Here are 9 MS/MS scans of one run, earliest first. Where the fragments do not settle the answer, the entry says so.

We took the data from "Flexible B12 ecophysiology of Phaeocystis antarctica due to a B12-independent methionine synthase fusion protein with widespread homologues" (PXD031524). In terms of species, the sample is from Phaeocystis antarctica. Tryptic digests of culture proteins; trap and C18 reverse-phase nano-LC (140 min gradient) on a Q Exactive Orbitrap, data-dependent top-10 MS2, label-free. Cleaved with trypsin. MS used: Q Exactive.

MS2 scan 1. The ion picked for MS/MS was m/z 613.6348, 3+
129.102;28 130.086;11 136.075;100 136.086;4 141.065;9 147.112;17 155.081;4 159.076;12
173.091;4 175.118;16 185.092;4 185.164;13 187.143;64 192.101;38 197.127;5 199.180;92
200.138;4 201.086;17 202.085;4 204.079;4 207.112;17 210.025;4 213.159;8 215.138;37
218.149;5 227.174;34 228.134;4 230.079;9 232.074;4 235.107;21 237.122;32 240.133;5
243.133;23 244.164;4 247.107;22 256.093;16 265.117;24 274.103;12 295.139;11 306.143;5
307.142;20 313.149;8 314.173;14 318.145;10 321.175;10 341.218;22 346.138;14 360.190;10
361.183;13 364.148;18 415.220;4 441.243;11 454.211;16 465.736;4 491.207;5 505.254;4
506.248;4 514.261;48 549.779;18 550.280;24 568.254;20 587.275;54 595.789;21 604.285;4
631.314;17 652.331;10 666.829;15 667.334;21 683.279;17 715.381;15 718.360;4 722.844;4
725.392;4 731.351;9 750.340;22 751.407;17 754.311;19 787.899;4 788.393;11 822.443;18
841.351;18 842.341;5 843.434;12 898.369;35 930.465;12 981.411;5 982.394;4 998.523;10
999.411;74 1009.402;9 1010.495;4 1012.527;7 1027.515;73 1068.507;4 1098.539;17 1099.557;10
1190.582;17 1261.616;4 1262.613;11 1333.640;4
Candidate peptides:
- YTIEAYAPSQKPEGER, firm
Formula: C81H123N21O28 | Mass error: -1.1 ppm | Bonds covered: 12 of 15 | Protein: Multifunctional fusion protein (rbcS, G9FID9) | Residues whose order the peaks leave open: Y1-T2, P12-E13, G14-E15
Explained peaks: imm. Y at 136.075; y1 at 175.118; a2 at 237.122; b2-18 at 247.107; b2 at 265.117; int PSQ-18 at 295.139; int AYA at 306.143; int PSQ at 313.149; int IEA at 314.173; int EAY-18 at 346.138; b3-18 at 360.190; y3 at 361.183; int EAY at 364.148; int TIEA at 415.220; int PSQK at 441.243; y8(2+) at 465.736; y9-18(2+) at 505.254; y9(2+) at 514.261; y10(2+) at 549.779; y10(2+) 13C at 550.280; y5 at 587.275; y11(2+) at 631.314; y12(2+) at 666.829; y12(2+) 13C at 667.334; y6 at 715.381; y13-17(2+) at 722.844; y13(2+) at 731.351; y14(2+) at 787.899; y7 at 843.434; y8 at 930.465; y9-17 at 1010.495; y9 at 1027.515; y10 at 1098.539; y11 at 1261.616

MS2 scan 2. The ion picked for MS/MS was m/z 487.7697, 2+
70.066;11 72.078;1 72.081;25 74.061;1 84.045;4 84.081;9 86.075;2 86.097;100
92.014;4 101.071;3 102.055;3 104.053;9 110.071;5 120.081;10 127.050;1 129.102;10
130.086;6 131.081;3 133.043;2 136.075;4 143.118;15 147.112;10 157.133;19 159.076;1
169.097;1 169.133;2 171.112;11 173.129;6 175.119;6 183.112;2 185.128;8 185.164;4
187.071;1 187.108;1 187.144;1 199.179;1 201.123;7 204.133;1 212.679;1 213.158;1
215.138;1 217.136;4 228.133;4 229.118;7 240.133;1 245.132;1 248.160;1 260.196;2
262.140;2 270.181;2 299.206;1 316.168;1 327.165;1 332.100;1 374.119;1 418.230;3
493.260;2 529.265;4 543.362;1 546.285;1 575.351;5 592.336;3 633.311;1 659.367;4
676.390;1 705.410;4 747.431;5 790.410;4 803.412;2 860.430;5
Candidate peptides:
- LGGLDEELK isolated at M+1, fair
Explained peaks: imm. E-18 at 84.045; imm. K-17 at 84.081; imm. L/I at 86.097; imm. E at 102.055; y1-18 at 129.102; y1-17 at 130.086; a2 at 143.118; y1 at 147.112; b2 at 171.112; b3 at 228.133; y2 at 260.196; int DEE at 374.119; y5 at 633.311; y7 at 803.412; y8 at 860.430

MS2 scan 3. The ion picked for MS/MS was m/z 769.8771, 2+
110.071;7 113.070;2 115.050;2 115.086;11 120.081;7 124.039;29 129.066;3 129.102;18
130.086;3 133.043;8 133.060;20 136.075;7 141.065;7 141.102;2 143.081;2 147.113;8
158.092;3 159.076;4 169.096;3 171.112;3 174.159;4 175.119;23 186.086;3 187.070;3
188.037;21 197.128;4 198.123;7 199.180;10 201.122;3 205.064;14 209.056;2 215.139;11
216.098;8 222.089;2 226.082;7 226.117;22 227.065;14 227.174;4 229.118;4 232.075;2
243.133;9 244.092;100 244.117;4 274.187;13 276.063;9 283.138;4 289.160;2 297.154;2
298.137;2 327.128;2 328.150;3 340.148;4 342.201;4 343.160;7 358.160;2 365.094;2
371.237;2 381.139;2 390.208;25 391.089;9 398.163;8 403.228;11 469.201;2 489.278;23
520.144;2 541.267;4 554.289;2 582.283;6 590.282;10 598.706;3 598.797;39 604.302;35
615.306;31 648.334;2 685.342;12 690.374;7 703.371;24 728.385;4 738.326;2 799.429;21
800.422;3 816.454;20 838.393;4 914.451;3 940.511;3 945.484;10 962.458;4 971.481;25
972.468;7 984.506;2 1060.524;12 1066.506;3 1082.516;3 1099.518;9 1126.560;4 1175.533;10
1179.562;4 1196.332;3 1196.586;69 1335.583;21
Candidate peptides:
- DQVPQGDALPDEVR, firm
Formula: C64H103N19O25 | Mass error: +1.6 ppm | Bonds covered: 10 of 13 | Protein: Anaphase-promoting complex subunit 4 WD40 domain-containing protein (PANT1444_LOCUS3719, A0A7S0E4G5) | Residues whose order the peaks leave open: D1-Q2, P4-Q5, P10-D11
Explained peaks: y1-17 at 158.092; int DA-28 at 159.076; y1 at 175.119; int QG at 186.086; int DA at 187.070; int VP at 197.128; int PQ-28 at 198.123; int EV-28 at 201.122; a2 at 216.098; b2-18 at 226.082; int PQ at 226.117; b2-17 at 227.065; int EV at 229.118; b2 at 244.092; y2 at 274.187; int PQG at 283.138; b3 at 343.160; int PQGD at 398.163; y3 at 403.228; int PQGDA at 469.201; y10-18(2+) at 541.267; int PQGDAL at 582.283; y11-17(2+) at 590.282; y11(2+) at 598.797; y5 at 615.306; y12(2+) at 648.334; y6 at 728.385; y7 at 799.429; y8 at 914.451; y9 at 971.481; y10-17 at 1082.516; y11-17 at 1179.562; y11 at 1196.586

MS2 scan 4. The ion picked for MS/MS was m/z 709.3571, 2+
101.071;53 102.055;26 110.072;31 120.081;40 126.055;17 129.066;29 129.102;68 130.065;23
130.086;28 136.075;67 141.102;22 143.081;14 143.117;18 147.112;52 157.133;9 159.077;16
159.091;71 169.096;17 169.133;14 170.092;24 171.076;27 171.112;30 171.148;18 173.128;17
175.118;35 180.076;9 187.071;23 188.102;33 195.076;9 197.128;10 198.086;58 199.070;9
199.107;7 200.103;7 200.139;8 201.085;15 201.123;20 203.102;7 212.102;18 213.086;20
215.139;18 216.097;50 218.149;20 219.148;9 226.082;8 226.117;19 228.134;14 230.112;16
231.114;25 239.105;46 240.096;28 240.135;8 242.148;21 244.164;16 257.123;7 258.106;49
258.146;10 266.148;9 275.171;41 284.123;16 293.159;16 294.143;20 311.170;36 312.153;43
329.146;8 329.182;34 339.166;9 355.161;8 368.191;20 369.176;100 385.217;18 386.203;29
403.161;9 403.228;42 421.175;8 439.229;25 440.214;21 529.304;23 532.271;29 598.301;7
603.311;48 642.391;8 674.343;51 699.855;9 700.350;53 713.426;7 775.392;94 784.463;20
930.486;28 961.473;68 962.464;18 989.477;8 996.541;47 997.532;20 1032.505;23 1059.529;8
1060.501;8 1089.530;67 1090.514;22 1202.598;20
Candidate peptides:
- QEYPDAALPVASR isolated at M+1, good
Formula: C62H97N17O21 | Bonds covered: 7 of 12 | Protein: SGF29 C-terminal domain-containing protein (PANT1444_LOCUS13253, A0A7S0EU81) | Residues whose order the peaks leave open: Q1-E2, P4-D5, P9-S12
Explained peaks: a1 at 101.071; imm. E at 102.055; imm. Y at 136.075; y1 at 175.118; a2 at 230.112; b2-18 at 240.096; b2 at 258.106; b3-18 at 403.161; b3 at 421.175; y5 at 529.304; y6 at 642.391; prec-18(2+) at 699.855; prec-17(2+) at 700.350; y7 at 713.426; y8 at 784.463; y10 at 996.541

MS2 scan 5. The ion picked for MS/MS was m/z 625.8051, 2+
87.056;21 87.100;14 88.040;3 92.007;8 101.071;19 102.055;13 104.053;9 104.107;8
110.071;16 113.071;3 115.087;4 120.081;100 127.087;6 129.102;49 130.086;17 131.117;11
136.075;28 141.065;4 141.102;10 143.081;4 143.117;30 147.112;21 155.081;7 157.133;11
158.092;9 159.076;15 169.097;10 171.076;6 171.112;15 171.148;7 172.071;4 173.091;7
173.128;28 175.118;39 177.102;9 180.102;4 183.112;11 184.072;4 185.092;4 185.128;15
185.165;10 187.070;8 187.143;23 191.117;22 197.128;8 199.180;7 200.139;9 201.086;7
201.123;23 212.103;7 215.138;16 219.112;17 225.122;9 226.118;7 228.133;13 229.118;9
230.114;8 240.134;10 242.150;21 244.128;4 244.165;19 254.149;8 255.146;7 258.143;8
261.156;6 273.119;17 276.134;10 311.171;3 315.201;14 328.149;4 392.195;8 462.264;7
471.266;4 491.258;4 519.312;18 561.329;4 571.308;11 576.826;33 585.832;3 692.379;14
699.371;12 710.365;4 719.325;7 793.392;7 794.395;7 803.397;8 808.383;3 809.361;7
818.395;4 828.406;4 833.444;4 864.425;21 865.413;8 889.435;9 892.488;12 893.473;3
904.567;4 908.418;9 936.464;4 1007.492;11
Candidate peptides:
- FAGFEGAPETPK, good
Formula: C58H83N13O18 | Mass error: -1.8 ppm | Bonds covered: 7 of 11 | Protein: tRNA-binding domain-containing protein (PANT1444_LOCUS18764, A0A7S0I019) | Residues whose order the peaks leave open: F1-A2, G6-A7, P8-T10
Explained peaks: imm. E at 102.055; imm. F at 120.081; y1-18 at 129.102; y1-17 at 130.086; y1 at 147.112; a2 at 191.117; b2 at 219.112; y2 at 244.165; b3 at 276.134; y5 at 571.308; y7 at 699.371; y8 at 828.406

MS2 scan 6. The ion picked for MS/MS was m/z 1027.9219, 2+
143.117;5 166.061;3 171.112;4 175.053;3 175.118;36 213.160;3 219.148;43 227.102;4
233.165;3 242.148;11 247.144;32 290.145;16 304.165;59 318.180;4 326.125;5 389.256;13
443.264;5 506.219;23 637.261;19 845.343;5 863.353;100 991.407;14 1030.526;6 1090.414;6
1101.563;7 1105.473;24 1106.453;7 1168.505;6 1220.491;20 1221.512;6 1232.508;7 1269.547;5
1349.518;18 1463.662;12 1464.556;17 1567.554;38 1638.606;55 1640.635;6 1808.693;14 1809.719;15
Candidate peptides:
- FVGLACDEDNQPEMSEDR, firm
Formula: C83H127N23O34S2 | Mass error: -3.1 ppm | Bonds covered: 14 of 17 | Protein: Flavodoxin-like domain-containing protein (PANT1444_LOCUS19329, A0A6T7TZC0) | Residues whose order the peaks leave open: F1-V2, P12-E13, S15-E16
Explained peaks: int GL-28 at 143.117; int GL at 171.112; int AC at 175.053; y1 at 175.118; a2 at 219.148; int PE at 227.102; int GLA at 242.148; b2 at 247.144; y2 at 290.145; b3 at 304.165; y4 at 506.219; y5 at 637.261; y7-18 at 845.343; y7 at 863.353; y8 at 991.407; y9 at 1105.473; y10 at 1220.491; y11 at 1349.518; y12 at 1464.556; y13 at 1567.554; y14 at 1638.606; y16 at 1808.693

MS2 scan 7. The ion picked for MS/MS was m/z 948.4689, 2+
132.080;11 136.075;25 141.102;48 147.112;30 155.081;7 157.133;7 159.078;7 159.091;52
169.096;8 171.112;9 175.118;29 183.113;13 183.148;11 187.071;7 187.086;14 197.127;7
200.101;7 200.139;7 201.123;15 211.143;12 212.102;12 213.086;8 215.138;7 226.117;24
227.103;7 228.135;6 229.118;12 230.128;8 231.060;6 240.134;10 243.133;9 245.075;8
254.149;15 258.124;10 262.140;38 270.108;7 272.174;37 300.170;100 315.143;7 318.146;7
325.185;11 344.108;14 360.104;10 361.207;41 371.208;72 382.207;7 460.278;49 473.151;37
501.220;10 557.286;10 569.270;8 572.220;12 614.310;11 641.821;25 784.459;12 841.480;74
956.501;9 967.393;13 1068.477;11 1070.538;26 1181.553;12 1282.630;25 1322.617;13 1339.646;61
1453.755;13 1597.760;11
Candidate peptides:
- IWAWGPDNN[+0.9840]GPNIVVDK, firm
Formula: C87H126N22O26 | Mass error: +1.0 ppm | Bonds covered: 12 of 16 | Protein: Tr-type G domain-containing protein (PANT1444_LOCUS1157, A0A7S0E0A0) | Residues whose order the peaks leave open: I1-W2, P6-D7, P11-I13
Explained peaks: y1 at 147.112; int GP at 155.081; imm. W at 159.091; int NI-28 at 200.139; int PN at 212.102; int PD at 213.086; int NI at 228.135; int WA-28 at 230.128; int WA at 258.124; y2 at 262.140; int GPD at 270.108; a2 at 272.174; b2 at 300.170; int AWG at 315.143; int PNI at 325.185; y3 at 361.207; b3 at 371.208; int GPNI at 382.207; y4 at 460.278; b4 at 557.286; b5 at 614.310; y12(2+) at 641.821; y7 at 784.459; y8 at 841.480; y9 at 956.501; y10 at 1070.538; y12 at 1282.630; y13-17 at 1322.617; y13 at 1339.646

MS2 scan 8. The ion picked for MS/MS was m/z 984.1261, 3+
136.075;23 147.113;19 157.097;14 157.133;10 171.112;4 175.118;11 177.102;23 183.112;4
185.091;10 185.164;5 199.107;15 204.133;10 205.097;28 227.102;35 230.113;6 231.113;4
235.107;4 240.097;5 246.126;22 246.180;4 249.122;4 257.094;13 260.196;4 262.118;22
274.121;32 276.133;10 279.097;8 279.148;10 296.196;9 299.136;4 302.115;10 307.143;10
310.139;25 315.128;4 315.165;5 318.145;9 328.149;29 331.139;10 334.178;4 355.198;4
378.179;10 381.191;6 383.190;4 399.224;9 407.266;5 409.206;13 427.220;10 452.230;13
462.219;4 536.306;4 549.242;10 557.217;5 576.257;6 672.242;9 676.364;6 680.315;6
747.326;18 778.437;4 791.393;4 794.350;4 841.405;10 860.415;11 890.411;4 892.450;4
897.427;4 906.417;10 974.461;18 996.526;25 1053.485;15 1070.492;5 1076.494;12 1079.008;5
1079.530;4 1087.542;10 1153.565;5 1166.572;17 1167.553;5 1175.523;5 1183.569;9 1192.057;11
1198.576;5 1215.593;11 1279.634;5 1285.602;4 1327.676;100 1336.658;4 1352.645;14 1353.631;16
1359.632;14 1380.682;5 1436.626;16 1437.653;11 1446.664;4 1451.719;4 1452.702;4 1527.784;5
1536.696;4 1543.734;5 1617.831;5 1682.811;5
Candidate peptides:
- GFGFASPETGGDDIFVHQLNLGNNEEGK isolated at M+1, firm
Formula: C129H189N35O45 | Bonds covered: 16 of 27 | Protein: CSD domain-containing protein (PANT1444_LOCUS10800, A0A7S0ERE0) | Residues whose order the peaks leave open: F4-S6, P7-E8, T9-F15, G22-N23
Explained peaks: y1 at 147.113; a2 at 177.102; y2 at 204.133; b2 at 205.097; b3 at 262.118; int GFA at 276.133; int PET-18 at 310.139; y3-18 at 315.165; int PET at 328.149; y4 at 462.219; b6-18 at 549.242; int PETGGD at 557.217; y5 at 576.257; y7 at 747.326; y14-17(2+) at 791.393; y8 at 860.415; y9 at 974.461; y20(2+) at 1079.008; y10 at 1087.542; y22(2+) at 1192.057; y11-17 at 1198.576; y11 at 1215.593; y12 at 1352.645; y27-18(2+) at 1437.653; y27(2+) at 1446.664; y13 at 1451.719

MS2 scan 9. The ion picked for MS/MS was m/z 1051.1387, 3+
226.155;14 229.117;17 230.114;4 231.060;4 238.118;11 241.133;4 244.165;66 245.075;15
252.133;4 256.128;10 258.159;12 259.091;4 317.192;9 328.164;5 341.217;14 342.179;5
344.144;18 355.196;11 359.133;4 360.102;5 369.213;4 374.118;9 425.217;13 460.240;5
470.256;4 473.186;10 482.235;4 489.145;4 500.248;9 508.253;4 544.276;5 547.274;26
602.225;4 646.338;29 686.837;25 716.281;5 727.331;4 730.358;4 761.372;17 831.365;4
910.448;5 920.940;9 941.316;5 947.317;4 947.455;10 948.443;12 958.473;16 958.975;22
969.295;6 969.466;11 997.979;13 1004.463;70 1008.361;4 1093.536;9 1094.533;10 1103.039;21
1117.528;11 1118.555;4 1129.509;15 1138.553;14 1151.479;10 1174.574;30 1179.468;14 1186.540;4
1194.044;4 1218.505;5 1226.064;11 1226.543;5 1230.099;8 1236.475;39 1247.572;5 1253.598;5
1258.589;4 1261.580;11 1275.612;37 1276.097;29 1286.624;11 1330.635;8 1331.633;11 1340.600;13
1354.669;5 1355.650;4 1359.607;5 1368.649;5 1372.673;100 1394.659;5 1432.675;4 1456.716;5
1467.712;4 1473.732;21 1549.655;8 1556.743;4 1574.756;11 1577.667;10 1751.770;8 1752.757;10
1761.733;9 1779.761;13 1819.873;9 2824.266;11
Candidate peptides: no confident match